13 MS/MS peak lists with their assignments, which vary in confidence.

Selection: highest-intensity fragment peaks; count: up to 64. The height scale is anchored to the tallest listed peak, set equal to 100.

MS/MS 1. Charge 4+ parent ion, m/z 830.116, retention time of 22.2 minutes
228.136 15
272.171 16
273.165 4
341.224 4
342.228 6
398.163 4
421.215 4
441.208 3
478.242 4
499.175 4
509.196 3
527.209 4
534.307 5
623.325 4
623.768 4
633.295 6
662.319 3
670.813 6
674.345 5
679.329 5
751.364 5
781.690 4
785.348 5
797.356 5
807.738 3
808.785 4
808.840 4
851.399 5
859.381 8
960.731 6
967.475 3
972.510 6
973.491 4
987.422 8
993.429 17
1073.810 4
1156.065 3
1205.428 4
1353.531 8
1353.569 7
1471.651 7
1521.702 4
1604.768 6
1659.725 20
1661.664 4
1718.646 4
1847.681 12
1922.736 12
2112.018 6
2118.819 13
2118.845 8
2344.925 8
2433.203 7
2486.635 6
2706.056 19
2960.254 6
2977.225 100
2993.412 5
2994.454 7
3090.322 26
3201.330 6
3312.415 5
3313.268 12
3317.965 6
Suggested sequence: VQIPVSHPDPEPVSDN[+0.9840]EDDSYDEEVHDPR
Chance of being right: 80%
Other contenders: none
Peak labels: b2 = 228.136, y2 = 272.171, b3 = 341.224, y7^2 = 441.208, y5 = 623.325, y10^2 = 623.768, int(PVSHPD) = 633.295, y25^3 = 960.731, b9 = 973.491, y16 = 1922.736, y18 = 2118.845, y20 = 2344.925, y26-NH3 = 2960.254, y26 = 2977.225, y27 = 3090.322, y28-NH3 = 3201.330

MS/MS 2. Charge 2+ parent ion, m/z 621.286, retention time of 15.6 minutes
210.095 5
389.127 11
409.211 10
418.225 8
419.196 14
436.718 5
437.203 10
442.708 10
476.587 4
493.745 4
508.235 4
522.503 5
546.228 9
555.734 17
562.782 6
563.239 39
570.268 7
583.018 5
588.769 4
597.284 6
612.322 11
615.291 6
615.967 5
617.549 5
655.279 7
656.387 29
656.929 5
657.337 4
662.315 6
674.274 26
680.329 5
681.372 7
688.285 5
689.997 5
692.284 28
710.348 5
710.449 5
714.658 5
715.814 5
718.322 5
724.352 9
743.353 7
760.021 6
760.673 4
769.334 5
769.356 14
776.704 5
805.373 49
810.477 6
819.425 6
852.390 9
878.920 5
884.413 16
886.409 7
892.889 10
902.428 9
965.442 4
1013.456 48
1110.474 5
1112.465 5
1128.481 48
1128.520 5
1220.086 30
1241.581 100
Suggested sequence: IDE[-18.0106]PLEGSEDR
Chance of being right: 35%
Other contenders: ID[-18.0106]EPLEGSEDR - 30%
These differ only in where the modification sits.
Peak labels for the first candidate: a4 = 409.211, y3 = 419.196, b4 = 437.203, y8-H2O^2 = 442.708, y10-H2O^2 = 555.734, y5 = 563.239, y6-H2O = 674.274, y6 = 692.284, y7 = 805.373, y8-H2O = 884.413, y8 = 902.428, y9 = 1013.456, y10-H2O = 1110.474, y10 = 1128.481

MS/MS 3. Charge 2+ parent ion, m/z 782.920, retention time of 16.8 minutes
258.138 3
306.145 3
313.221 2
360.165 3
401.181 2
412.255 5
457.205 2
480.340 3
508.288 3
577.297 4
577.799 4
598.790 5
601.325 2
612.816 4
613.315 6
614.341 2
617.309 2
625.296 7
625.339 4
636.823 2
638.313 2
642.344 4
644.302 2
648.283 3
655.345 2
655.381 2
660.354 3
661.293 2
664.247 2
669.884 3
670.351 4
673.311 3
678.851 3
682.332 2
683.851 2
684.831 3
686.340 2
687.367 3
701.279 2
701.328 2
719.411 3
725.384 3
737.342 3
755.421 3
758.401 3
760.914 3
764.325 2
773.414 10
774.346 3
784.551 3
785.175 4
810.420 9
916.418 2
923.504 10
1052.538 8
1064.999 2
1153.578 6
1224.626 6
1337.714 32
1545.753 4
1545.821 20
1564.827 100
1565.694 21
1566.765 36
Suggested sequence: GAVIATELK[+57.0215]NNSYK
Chance of being right: 90%
Other contenders: none
Modifications: carbamidomethylation on K9; Backbone bonds with an ion: 7 of 13; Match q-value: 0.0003; Protein's organism: Mus musculus
Peak labels: b5 = 412.255, y9^2 = 577.297, y9^2 M+1 = 577.799, y10^2 = 612.816, y10^2 M+1 = 613.315, y5 = 625.296, b7 = 642.344, y11-H2O^2 = 660.354, b8 = 755.421, y6 = 810.420, y7 = 923.504, y8 = 1052.538, y9 = 1153.578, y10 = 1224.626, y11 = 1337.714, parent = 1564.827

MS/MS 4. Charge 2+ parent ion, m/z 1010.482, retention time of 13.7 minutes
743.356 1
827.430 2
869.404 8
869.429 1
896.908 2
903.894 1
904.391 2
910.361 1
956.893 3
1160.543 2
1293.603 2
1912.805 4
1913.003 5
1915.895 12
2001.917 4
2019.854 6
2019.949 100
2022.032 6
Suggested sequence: no confident match

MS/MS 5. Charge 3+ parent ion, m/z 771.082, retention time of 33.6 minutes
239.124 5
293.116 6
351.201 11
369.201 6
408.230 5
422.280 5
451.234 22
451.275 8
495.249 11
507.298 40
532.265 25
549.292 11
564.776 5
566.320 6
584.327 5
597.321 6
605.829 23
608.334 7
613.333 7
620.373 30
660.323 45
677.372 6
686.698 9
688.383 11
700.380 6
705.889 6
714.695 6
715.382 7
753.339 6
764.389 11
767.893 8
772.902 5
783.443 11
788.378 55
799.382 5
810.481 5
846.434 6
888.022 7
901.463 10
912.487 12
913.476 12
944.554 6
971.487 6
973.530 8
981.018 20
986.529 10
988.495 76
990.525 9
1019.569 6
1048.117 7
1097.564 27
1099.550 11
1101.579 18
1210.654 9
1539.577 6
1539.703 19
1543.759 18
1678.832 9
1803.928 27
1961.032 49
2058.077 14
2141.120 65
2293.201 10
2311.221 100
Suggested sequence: GLT[-18.0106]PGVIYEGQLISIQQYGHR
Chance of being right: 85%
Other contenders: none
Modifications: dehydration on T3; Backbone bonds with an ion: 16 of 20; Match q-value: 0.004; Protein's organism: Mus musculus
Peak labels: int(YE) = 293.116, b4 = 351.201, y3 = 369.201, b5 = 408.230, y7^2 = 451.234, b6 = 507.298, y4 = 532.265, b7 = 620.373, y5 = 660.323, y18^3 = 686.698, y12^2 = 700.380, b8 = 783.443, y6 = 788.378, y14^2 = 846.434, y7 = 901.463, b9 = 912.487, y8-NH3 = 971.487, y17^2 = 981.018, y8 = 988.495, b11 = 1097.564, y9 = 1101.579, b12 = 1210.654, y17 = 1961.032, y18 = 2058.077, y19 = 2141.120, parent = 2311.221

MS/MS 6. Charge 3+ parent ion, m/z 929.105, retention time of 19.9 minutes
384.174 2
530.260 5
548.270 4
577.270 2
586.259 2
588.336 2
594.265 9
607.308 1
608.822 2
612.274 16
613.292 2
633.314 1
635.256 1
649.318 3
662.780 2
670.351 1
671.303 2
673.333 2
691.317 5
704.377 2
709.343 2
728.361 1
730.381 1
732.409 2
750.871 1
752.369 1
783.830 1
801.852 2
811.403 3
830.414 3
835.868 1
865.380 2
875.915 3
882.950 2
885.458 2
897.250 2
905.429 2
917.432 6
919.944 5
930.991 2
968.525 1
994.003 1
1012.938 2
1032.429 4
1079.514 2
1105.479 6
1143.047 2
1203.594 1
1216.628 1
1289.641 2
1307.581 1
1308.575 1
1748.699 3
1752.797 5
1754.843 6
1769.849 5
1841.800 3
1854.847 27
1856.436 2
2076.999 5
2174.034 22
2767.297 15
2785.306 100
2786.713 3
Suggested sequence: AHSSTQPPEFDSGVETFSVH[+57.0215]TDKPK
Chance of being right: 35%
Other contenders: none
Peak labels: y5 = 588.336, b6-H2O = 594.265, y10^2 = 608.822, b6 = 612.274, b13-NH3^2 = 662.780, y11^2 = 673.333, b7-H2O = 691.317, b16^2 = 835.868, y24^3 = 905.429, y16-NH3^2 = 917.432, y8 = 968.525, y20-NH3^2 = 1143.047, y10 = 1216.628, y18 = 2076.999, y19 = 2174.034, parent = 2785.306

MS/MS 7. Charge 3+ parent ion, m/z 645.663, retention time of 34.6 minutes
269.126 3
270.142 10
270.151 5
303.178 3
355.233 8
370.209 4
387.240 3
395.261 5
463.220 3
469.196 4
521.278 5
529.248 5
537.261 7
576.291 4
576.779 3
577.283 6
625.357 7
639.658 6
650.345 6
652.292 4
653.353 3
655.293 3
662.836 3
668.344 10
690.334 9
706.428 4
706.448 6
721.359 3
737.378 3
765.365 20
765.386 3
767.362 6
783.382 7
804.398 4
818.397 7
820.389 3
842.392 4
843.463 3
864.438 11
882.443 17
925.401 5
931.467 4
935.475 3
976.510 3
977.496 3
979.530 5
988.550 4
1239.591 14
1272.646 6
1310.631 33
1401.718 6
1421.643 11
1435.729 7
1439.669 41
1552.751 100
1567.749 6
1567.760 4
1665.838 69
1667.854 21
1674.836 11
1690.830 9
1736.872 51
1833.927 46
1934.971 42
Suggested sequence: unknown

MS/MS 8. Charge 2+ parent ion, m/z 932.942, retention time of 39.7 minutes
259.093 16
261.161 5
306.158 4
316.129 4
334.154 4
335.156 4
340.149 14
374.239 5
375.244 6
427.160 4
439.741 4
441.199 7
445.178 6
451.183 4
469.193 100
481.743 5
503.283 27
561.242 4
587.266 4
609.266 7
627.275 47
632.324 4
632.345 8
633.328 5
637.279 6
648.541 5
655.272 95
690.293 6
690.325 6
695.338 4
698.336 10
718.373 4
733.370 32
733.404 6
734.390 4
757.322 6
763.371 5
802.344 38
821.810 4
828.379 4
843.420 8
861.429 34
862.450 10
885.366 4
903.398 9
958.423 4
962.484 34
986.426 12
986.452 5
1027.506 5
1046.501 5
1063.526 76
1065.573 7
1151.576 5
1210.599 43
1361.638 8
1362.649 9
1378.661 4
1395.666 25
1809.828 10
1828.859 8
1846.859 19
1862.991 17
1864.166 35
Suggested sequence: [-18.0106]-EVEEWFTTQTEELNK
Chance of being right: 75%
Other contenders: none
Peak labels: int(EE) = 259.093, y2 = 261.161, int(WF-CO) = 306.158, int(EW) = 316.129, int(WF) = 334.154, b3 = 340.149, y3 = 374.239, a4 = 441.199, b4-H2O = 451.183, b4 = 469.193, y8^2 = 481.743, y4 = 503.283, a5 = 627.275, y5 = 632.324, b5 = 655.272, y11-NH3^2 = 690.325, y6 = 733.370, y12^2 = 763.371, b6 = 802.344, y7-H2O = 843.420, y7 = 861.429, b7-H2O = 885.366, b7 = 903.398, y8 = 962.484, b8-H2O = 986.426, y9-NH3 = 1046.501, y9 = 1063.526, y10 = 1210.599, y11-H2O = 1378.661

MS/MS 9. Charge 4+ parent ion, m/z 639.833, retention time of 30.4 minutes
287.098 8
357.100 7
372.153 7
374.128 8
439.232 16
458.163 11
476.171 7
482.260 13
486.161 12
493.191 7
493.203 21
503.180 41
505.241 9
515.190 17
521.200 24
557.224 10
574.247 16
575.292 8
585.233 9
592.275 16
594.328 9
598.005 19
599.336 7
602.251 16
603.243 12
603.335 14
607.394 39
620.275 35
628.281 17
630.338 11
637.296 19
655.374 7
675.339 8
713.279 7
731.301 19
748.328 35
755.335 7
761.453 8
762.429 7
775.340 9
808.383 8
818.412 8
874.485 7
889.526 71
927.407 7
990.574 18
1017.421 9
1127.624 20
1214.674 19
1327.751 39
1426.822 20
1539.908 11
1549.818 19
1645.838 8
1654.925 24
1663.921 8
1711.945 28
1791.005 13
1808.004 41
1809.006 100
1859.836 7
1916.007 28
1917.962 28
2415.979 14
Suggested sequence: SN[+0.9840]GNFVQPGDLVLSHTPGQPLHIK
Chance of being right: 85%
Other contenders: SNGN[+0.9840]FVQPGDLVLSHTPGQPLHIK - 10%
These differ only in where the modification sits.
Modifications: deamidation on N2; Backbone bonds with an ion: 14 of 23; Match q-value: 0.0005; Protein's organism: Mus musculus
Peak labels for the first candidate: int(N[+0.9840]GN) = 287.098, b4-NH3 = 357.100, b4 = 374.128, int(LSHT) = 439.232, int(PGDLV) = 482.260, a5 = 493.203, b5 = 521.200, a6 = 592.275, b6-H2O = 602.251, b6-NH3 = 603.243, y5 = 607.394, b6 = 620.275, int(PGQPLH) = 630.338, y12-H2O^2 = 655.374, b7-NH3 = 731.301, b7 = 748.328, y14-H2O^2 = 761.453, y8 = 889.526, y9 = 990.574, b10 = 1017.421, y10 = 1127.624, y11 = 1214.674, y12 = 1327.751, y13 = 1426.822, y14 = 1539.908, y15 = 1654.925, y16 = 1711.945, y17-H2O = 1791.005, y17 = 1809.006

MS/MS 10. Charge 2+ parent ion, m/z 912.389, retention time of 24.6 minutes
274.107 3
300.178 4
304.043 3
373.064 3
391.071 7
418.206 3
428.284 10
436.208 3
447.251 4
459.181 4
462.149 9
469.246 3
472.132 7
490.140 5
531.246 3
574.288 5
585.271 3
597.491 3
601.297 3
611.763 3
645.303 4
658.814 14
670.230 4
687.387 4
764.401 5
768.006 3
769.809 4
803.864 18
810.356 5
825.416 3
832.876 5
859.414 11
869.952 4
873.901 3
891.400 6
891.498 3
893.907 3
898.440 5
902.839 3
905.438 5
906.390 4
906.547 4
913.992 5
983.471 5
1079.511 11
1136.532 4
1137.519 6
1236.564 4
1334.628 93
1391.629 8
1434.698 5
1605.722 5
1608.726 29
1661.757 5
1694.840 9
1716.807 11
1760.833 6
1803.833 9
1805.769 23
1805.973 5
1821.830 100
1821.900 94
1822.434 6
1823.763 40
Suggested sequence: C[+39.9949]C[+57.0215]SVPTGPATTIC[+57.0215]SSDK
Chance of being right: 40%
Other contenders: none
Peak labels: b2 = 304.043, b3-H2O = 373.064, b3 = 391.071, y4 = 436.208, a4 = 462.149, b4-H2O = 472.132, b4 = 490.140, y10-H2O^2 = 531.246, y13-H2O^2 = 658.814, b6-H2O = 670.230, y7 = 810.356, y10 = 1079.511, y11 = 1136.532, y13 = 1334.628, parent = 1823.763

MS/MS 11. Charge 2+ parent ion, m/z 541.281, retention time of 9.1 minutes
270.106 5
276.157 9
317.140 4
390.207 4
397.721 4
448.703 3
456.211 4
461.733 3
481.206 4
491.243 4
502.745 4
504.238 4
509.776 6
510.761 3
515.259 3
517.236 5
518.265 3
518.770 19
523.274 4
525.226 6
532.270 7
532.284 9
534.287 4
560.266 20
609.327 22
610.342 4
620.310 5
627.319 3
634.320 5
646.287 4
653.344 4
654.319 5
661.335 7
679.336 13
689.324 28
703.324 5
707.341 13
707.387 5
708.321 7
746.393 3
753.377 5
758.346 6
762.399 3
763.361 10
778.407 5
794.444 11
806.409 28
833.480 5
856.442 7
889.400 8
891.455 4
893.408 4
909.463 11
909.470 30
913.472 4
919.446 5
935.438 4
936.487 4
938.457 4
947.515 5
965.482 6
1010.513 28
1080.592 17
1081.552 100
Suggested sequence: ATDK[+57.0215]SFVEK
Chance of being right: 75%
Other contenders: none
Peak labels: b3-H2O = 270.106, y2 = 276.157, y6^2 = 397.721, b4-NH3 = 456.211, parent-H2O^2 = 532.270, b5 = 560.266, y5 = 609.327, b6-H2O = 689.324, b6 = 707.341, a7 = 778.407, y6 = 794.444, b7 = 806.409, y7-H2O = 891.455, y7 = 909.470, b8 = 935.438, y8 = 1010.513, parent = 1081.552

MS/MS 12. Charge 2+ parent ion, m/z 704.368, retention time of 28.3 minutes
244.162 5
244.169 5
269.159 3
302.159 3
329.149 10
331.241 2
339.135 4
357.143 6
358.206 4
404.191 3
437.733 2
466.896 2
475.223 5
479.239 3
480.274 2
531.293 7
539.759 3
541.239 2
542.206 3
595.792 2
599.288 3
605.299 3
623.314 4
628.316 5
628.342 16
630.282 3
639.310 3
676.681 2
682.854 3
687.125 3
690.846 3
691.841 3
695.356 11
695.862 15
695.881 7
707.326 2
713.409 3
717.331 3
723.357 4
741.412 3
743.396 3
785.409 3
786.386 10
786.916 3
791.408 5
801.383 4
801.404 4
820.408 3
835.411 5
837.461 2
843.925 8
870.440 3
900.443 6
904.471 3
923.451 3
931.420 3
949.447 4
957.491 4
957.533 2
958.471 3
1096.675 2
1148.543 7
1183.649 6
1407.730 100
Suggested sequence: HSLLGDYYQAIK
Chance of being right: 99%
Other contenders: none
Modifications: none; Backbone bonds with an ion: 7 of 11; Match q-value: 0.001; Protein's organism: Mus musculus; Cleavage: one end was not made by the enzyme
Peak labels: b8^2 = 475.223, y8^2 = 479.239, b6-H2O = 605.299, b6 = 623.314, parent-H2O^2 = 695.356, parent-NH3^2 = 695.862, y6 = 785.409, b7 = 786.386, y7 = 900.443, b8-H2O = 931.420, b8 = 949.447, b10 = 1148.543, y10 = 1183.649, parent = 1407.730

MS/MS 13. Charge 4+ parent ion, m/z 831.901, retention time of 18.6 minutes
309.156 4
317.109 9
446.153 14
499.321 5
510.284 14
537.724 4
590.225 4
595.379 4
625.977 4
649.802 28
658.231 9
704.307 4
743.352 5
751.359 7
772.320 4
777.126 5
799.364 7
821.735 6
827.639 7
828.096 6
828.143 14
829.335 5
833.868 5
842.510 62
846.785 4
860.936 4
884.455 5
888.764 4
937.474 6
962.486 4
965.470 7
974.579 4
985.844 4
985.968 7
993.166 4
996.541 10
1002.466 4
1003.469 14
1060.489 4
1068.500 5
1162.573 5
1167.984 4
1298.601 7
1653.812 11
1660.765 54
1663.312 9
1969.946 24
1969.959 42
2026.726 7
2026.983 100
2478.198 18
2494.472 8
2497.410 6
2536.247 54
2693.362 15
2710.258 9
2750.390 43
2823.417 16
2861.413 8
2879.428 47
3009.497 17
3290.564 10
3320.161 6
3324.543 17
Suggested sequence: SDNEETLGRPAQPPNAGESPH[+57.0215]SPGVEDAPIAK
Chance of being right: 30%
Other contenders: SDNEETLGRPAQPPNAGE[+57.0215]SPHSPGVEDAPIAK - 10%
These differ only in where the modification sits.
Peak labels for the first candidate: int(PPN) = 309.156, b3 = 317.109, b4 = 446.153, y5 = 499.321, b12^2 = 649.802, b6-H2O = 658.231, parent-NH3^4 = 827.639, y19^2 = 965.470, y10 = 996.541, b12 = 1298.601, b16-NH3 = 1660.765, y20 = 2026.983, y25 = 2536.247, y27 = 2750.390, y28-H2O = 2861.413, y28 = 2879.428

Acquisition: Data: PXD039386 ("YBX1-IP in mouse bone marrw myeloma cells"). The material is from Mus musculus. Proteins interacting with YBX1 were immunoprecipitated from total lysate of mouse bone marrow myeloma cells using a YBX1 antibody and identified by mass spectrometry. Conditions of this sample: material: bone marrow myeloma cells; treatment: immunoprecipitation with anti-YBX1 antibody; extract: YBX1 immunoprecipitate, in-gel trypsin digest. Protein cleavage by trypsin. Spectra were acquired by CID fragmentation; the instrument was Q Exactive HF.